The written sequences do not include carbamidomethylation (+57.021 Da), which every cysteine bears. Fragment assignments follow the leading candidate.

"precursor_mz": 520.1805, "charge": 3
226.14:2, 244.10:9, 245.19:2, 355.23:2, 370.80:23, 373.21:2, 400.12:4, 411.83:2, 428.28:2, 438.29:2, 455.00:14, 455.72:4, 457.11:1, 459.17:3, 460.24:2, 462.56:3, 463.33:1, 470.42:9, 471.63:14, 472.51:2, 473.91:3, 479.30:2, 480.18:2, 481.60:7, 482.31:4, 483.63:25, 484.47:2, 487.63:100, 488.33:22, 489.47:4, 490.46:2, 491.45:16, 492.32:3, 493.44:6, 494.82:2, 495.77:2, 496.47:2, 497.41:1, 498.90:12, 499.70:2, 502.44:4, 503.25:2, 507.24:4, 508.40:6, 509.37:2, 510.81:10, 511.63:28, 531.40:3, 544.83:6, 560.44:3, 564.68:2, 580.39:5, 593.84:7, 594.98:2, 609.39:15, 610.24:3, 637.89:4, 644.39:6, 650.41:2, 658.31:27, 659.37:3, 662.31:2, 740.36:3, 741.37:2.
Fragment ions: {"y2+": 244.10, "y4+": 488.33, "y9++": 580.39, "y10++": 637.89, "b3+": 400.12, "b9++": 593.84, "b10++": 658.31, "y9-H3PO4++": 531.40, "b7-H2O++": 483.63, "b9-H3PO4++": 544.83, "b10-H3PO4++": 609.39, "b11+++ or y11+++": 471.63, "precursor-H3PO4+++": 487.63, "y4+ isotope": 489.47}
Assignment: M[Oxidation]HDS[Phospho]HLS[Phospho]SDEPK (prob. 0.50) or M[Oxidation]HDS[Phospho]HLSS[Phospho]DEPK (prob. 0.40)
The fragments leave the site open.
Protein match: Excitatory amino acid transporter 2 (Slc1a2, P43006)
Residues: 18-29
Organism: Mus musculus
Precursor neutral mass: 1557.520 Da

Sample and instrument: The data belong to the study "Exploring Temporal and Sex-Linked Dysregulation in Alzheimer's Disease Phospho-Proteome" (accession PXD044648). The sample comes from Mus musculus. The sample: material: hippocampus; time: 9 months of age; extract: TiO2-enriched phosphopeptides. The protein sample was treated with trypsin for digestion. Data were collected with CID fragmentation on LTQ Orbitrap Elite. MS2 resolution: low (0.5 m/z tolerance).